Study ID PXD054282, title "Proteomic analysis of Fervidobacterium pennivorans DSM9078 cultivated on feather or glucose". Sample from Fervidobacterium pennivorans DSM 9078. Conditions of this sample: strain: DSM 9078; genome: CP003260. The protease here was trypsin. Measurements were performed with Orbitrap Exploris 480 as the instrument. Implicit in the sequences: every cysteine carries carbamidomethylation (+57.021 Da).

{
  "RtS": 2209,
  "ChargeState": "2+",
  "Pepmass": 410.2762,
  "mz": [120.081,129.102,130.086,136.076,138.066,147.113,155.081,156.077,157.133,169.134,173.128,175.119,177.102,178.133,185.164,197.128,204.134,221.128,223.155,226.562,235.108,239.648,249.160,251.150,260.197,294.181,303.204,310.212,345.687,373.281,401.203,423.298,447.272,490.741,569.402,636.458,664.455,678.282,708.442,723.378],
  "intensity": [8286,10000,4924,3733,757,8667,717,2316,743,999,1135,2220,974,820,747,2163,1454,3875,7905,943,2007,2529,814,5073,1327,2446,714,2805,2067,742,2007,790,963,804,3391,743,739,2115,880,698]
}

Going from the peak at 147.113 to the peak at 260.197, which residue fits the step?
A difference of 113.084 is observed; it matches leucine or isoleucine (L/I), residue mass 113.084.

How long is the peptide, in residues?
Residues: 7.

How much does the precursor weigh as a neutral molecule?
First m/z − 1.00728, then × 2: 818.538 Da.

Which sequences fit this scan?
  HIPVLLK (90%)

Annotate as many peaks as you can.
y1-H2O 129.102 | y1-NH3 130.086 | y1 147.113 | a2 223.155 | b2 251.150 | y2 260.197 | internal IPV 310.212 | y3 373.281 | internal IPVL 423.298 | b4 447.272 | y5 569.402

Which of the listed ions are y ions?
y1, y2, y3 and y5.

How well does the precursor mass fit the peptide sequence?
The calculated m/z comes out at 410.2762, for an error of 0.0 ppm.

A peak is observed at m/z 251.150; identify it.
Ion b2 is the peak at m/z 251.150: the first 2 residues (HI), charge 1+.